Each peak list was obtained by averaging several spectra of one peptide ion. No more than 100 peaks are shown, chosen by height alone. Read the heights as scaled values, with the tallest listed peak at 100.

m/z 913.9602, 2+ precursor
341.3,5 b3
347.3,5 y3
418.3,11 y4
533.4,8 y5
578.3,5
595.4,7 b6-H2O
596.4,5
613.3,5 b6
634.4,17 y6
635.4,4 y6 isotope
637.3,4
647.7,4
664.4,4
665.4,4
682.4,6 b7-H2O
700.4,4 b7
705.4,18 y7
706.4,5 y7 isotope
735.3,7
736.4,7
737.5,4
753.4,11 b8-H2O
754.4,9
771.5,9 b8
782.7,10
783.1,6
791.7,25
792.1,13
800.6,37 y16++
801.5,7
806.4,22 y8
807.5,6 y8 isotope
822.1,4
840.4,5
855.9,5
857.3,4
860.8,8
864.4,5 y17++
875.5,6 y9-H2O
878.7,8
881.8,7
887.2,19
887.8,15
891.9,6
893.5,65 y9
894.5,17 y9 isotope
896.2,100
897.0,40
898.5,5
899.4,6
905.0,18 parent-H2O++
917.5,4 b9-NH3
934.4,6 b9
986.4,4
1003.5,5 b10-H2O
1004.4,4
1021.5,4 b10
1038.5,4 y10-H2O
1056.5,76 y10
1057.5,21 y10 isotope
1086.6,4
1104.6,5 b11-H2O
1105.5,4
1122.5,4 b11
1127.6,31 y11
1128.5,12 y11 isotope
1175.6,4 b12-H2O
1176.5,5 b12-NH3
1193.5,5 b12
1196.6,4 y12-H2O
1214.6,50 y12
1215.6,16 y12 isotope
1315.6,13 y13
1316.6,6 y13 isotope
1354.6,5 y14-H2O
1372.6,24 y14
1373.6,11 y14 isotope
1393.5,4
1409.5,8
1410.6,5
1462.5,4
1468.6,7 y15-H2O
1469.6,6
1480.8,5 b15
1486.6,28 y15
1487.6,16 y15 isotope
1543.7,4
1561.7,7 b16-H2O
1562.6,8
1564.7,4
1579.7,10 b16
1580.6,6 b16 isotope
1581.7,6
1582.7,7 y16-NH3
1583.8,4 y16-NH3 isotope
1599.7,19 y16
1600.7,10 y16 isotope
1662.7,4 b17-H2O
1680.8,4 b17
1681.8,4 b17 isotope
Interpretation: VQINGTSAYSTATDAVTK
Estimated confidence: near certain
Modifications: none | Calculated mass: 1825.9058 Da | Bond coverage: 17 of 17 | Protein: Nucleolar protein 58 (nop58, Q9P7S7) | Location: 419-436 | Stretches of unproven order: none

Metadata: Sample species: Schizosaccharomyces pombe. Fragmentation method: CID. Fragment m/z values are accurate only to about 0.5.